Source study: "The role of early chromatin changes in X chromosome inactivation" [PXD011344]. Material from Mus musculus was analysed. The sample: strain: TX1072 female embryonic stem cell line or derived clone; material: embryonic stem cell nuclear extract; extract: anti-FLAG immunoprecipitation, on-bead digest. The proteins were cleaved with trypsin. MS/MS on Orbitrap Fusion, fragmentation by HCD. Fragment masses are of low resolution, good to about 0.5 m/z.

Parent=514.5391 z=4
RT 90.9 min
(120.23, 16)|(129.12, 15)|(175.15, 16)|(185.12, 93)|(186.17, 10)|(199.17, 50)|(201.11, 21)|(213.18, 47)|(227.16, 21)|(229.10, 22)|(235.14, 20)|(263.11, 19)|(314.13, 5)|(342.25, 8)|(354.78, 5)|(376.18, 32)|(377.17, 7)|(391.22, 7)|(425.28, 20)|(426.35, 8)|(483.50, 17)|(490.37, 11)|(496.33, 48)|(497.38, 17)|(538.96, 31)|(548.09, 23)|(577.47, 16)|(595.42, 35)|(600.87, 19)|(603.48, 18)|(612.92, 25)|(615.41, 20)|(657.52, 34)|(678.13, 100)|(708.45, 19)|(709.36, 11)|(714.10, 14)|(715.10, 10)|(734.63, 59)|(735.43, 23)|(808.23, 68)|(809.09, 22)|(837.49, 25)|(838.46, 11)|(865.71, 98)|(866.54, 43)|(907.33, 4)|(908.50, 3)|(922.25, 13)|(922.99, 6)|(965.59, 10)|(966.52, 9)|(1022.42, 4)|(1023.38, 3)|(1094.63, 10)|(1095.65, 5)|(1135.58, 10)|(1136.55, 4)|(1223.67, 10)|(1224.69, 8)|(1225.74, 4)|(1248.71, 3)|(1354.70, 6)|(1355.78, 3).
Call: VLLDFLMEEKELVAHLR
Certainty: very strong
Alternative assignments: none
Modifications: none | Chemical formula: C94H155N23O26S | Error: +1.9 ppm | Intensity explained: 66% | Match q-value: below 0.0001 | Source protein: Gamma-tubulin complex component 2 (Tubgcp2, Q921G8) | Protein's organism: Mus musculus | Precursor neutral mass: 2054.127 Da
Interpreted peaks: y(11)^2 (678.13), y(14)^2 (865.71), a(2) (185.12), y(13)^2 (808.23), y(12)^2 (734.63), y(4) (496.33), b(2) (213.18), y(5) (595.42), y(13)^3 or y(9)-H2O^2 (538.96), y(7) (837.49), y(9)^2 (548.09), y(3) (425.28), y(15)^3 (615.41), y(6) (708.45), b(10)-H2O^2 (600.87), y(10)-H2O^2 (603.48), y(8)^2 (483.50), y(4) 13C (497.38), imm(F) (120.23), y(1) (175.15), y(14)^3 or y(5)-H2O (577.47), y(15)^2 (922.25), y(7) 13C (838.46), y(6) 13C (709.36), y(9) (1094.63), y(10) (1223.67), y(8) (965.59), y(10) 13C (1224.69), y(3) 13C (426.35), y(11) (1354.70), y(6)^2 (354.78), y(9) 13C (1095.65), y(11) 13C (1355.78)